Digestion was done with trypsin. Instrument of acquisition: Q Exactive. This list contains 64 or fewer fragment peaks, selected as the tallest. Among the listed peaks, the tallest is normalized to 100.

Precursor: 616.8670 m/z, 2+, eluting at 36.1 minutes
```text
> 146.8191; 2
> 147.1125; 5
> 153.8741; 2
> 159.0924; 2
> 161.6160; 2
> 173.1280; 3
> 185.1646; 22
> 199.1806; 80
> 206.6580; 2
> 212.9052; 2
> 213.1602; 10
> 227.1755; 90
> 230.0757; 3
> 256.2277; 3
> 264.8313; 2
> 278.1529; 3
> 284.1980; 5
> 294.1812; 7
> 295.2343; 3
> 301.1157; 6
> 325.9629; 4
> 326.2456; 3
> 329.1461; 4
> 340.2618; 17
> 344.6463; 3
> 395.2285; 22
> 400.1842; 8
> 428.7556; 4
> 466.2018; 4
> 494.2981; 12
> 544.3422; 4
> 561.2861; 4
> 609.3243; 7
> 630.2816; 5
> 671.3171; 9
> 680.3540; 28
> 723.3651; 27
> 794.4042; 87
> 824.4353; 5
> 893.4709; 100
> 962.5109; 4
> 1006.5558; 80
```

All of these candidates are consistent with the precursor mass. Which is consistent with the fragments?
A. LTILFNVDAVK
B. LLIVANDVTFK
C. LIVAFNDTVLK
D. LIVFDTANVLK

Option B, LLIVANDVTFK. b and y ions matched in the spectrum: 1 for A, 11 for B, 5 for C and 5 for D.

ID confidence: 0.99
What each peak is:
m/z 893.4709: y8
m/z 227.1755: b2
m/z 794.4042: y7
m/z 1006.5558: y9
m/z 199.1806: a2
m/z 723.3651: y6
m/z 185.1646: internal-IV-CO
m/z 395.2285: y3
m/z 340.2618: b3
m/z 494.2981: y4
m/z 213.1602: internal-IV
m/z 400.1842: internal-VAND
m/z 294.1812: y2
m/z 609.3243: y5
m/z 301.1157: internal-AND
m/z 284.1980: internal-IVA
m/z 147.1125: y1
m/z 329.1461: internal-NDV
m/z 326.2456: internal-LIV
m/z 230.0757: internal-ND